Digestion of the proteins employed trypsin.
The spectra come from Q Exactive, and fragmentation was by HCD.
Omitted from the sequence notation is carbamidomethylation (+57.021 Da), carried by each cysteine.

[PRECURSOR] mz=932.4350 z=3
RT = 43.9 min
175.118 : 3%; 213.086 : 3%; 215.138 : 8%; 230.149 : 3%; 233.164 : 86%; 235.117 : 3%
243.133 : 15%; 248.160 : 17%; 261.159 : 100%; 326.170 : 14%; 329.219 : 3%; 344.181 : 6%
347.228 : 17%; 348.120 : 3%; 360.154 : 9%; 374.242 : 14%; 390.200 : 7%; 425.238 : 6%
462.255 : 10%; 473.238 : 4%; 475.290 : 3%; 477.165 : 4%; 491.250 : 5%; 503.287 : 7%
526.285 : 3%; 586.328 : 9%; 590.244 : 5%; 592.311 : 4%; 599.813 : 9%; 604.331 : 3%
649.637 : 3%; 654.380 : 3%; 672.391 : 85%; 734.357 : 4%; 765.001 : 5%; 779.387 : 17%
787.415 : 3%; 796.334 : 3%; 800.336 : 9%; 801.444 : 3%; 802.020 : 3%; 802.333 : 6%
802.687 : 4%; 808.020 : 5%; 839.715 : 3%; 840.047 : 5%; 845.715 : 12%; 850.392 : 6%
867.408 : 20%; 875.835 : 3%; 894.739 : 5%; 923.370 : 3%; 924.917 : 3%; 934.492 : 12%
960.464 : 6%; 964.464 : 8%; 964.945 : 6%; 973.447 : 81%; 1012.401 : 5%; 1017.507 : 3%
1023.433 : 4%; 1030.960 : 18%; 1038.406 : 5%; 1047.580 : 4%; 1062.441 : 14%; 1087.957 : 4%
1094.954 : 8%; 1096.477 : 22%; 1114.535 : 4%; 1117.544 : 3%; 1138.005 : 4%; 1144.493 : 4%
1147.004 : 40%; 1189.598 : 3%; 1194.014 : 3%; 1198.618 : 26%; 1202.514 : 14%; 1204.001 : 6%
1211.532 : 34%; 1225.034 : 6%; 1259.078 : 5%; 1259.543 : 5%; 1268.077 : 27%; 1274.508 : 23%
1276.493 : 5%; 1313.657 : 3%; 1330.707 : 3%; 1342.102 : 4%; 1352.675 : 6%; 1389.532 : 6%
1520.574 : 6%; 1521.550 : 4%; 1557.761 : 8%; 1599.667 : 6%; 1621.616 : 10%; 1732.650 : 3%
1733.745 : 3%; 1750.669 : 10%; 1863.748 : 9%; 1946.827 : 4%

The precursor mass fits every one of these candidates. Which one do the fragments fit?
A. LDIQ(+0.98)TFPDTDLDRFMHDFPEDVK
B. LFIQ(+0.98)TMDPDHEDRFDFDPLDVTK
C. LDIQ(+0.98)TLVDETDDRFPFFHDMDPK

Result: B, LFIQ(+0.98)TMDPDHEDRFDFDPLDVTK. Ion types: b and y; matched: 1 for A, 23 for B and 0 for C.

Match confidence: 99%
Assignments:
213.086 internal DP
215.138 internal IQ(+0.98)-CO
230.149 y2-H2O
233.164 a2
243.133 internal IQ(+0.98)
248.160 y2
261.159 b2
326.170 internal DPL
329.219 y3-H2O
344.181 internal IQ(+0.98)T
347.228 y3
348.120 internal TMD
360.154 internal FDP
374.242 b3
390.200 internal FIQ(+0.98)
425.238 internal PLDV
462.255 y4
473.238 internal FDPL
475.290 a4
477.165 internal Q(+0.98)TMD
491.250 internal FIQ(+0.98)T
503.287 b4
526.285 internal PLDVT
586.328 b5-H2O
604.331 b5
654.380 y6-H2O
672.391 y6
734.357 y12 2+
787.415 y7
808.020 y20 3+
845.715 y21 3+
850.392 b7
867.408 y14 2+
894.739 y22 3+
924.917 y15 2+
934.492 y8
973.447 y16 2+
1030.960 y17 2+
1062.441 b17 2+
1087.957 y18-NH3 2+
1096.477 y18 2+
1138.005 y19-H2O 2+
1147.004 y19 2+
1202.514 y20-H2O 2+
1211.532 y20 2+
1225.034 b20 2+
1259.543 y21-NH3 2+
1268.077 y21 2+
1352.675 y11